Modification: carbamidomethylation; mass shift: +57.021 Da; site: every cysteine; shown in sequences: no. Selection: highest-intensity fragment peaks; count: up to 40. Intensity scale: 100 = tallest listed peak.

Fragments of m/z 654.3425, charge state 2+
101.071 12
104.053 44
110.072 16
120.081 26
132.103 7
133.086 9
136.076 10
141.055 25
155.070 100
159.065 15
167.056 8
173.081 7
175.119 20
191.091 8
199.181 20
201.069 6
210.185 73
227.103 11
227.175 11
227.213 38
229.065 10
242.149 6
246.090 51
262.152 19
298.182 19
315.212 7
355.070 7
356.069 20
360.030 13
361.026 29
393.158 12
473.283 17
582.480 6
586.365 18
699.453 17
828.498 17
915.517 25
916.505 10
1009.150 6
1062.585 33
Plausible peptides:
  MNFSELIQAVR (0.99)
Modifications: none
Formula: C57H94N16O17S
Theoretical neutral mass: 1306.6704 Da
Error: +0.1 ppm
Matched intensity: 37%
Backbone bonds with an ion: 7 of 10
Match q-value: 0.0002
Precursor neutral mass: 1306.670 Da
Order not shown by the fragments: M1-N2, Q8-V10
Assigned peaks:
- y1, 175.119
- y4, 473.283
- y5, 586.365
- y6, 699.453
- y7, 828.498
- y8, 915.517
- y9, 1062.585
- b2, 246.090
- b3, 393.158
- b2-NH3, 229.065
- Q immonium, 101.071
- M immonium, 104.053
- F immonium, 120.081

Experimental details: Proteins were digested with trypsin. The measurements were made on Orbitrap Fusion. Charge deconvolution was applied to those fragments whose charge was readable.